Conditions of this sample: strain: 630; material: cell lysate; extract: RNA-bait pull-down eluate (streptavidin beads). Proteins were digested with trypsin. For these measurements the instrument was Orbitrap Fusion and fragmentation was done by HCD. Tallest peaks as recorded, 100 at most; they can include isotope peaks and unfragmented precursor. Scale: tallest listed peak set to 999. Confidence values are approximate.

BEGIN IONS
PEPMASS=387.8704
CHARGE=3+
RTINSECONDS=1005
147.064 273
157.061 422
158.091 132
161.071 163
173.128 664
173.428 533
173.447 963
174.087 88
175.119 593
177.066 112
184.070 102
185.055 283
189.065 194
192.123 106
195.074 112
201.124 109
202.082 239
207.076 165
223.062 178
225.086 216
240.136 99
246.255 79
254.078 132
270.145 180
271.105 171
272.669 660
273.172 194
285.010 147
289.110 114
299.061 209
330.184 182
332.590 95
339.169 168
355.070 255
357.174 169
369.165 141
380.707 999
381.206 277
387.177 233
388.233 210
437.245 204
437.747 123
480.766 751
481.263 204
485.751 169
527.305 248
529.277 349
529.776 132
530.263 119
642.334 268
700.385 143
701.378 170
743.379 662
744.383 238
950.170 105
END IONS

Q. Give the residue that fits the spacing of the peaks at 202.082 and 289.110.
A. Peak-to-peak difference 87.028; matches serine (S), residue mass 87.032.

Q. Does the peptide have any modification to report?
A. None.

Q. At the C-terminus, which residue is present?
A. That is arginine (R).

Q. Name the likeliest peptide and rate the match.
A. SNSITDRNVR, probability 99%

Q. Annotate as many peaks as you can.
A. y1-NH3 = 158.091, internal SI-CO = 173.128, a2 = 174.087, y1 = 175.119, b2-H2O = 184.070, b2-NH3 = 185.055, internal SI = 201.124, b2 = 202.082, b3-H2O = 271.105, y4^2 = 272.669, y4^2 isotope = 273.172, b3 = 289.110, y5^2 = 330.184, y6^2 = 380.707, y6^2 isotope = 381.206, y7^2 = 437.245, y7^2 isotope = 437.747, y8^2 = 480.766, y8^2 isotope = 481.263, y4-NH3 = 527.305, y9-NH3^2 = 529.277, y9-NH3^2 isotope = 529.776, y5-NH3 = 642.334, y6-NH3 = 743.379, y6-NH3 isotope = 744.383